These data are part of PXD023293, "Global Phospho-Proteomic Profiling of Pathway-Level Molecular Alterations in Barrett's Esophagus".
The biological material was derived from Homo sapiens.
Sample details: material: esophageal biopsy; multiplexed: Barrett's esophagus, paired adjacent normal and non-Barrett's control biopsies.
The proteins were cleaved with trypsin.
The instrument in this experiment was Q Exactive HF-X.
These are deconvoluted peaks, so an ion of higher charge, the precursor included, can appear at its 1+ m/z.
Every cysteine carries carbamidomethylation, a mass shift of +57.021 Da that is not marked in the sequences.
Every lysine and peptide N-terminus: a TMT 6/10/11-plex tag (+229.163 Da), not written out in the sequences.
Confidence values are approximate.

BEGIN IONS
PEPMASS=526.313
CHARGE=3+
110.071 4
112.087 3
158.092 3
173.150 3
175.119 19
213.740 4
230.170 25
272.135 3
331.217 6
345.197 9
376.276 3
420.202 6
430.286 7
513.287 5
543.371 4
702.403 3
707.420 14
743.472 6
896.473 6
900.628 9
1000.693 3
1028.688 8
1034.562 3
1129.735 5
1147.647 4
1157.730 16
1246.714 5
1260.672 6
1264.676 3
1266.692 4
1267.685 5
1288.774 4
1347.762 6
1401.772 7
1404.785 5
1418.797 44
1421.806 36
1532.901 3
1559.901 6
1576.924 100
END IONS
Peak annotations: {"175.119": "y1 +R", "420.202": "y3 +MN", "1034.562": "y6 +KQE", "1147.647": "y7 +L", "1246.714": "y8 +V", "331.217": "b1 +T", "430.286": "b2 +V", "543.371": "b3 +L", "900.628": "b4 +K", "1028.688": "b5 +Q", "1157.730": "b6 +E", "1288.774": "b7 +M", "158.092": "y1-NH3", "272.135": "y2-NH3", "1000.693": "a5", "1129.735": "a6", "1576.924": "precursor", "112.087": "imm. R-NH3", "230.170": "tag ion"}
Proposed peptide: TVLKQEMNR
Probability correct: 99%
PTMs: only the fixed ones; Bonds covered: 8 of 8; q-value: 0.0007; From protein: N-alpha-acetyltransferase 15, NatA auxiliary subunit (NAA15, Q9BXJ9); Organism: Homo sapiens; Measured neutral mass: 1575.917 Da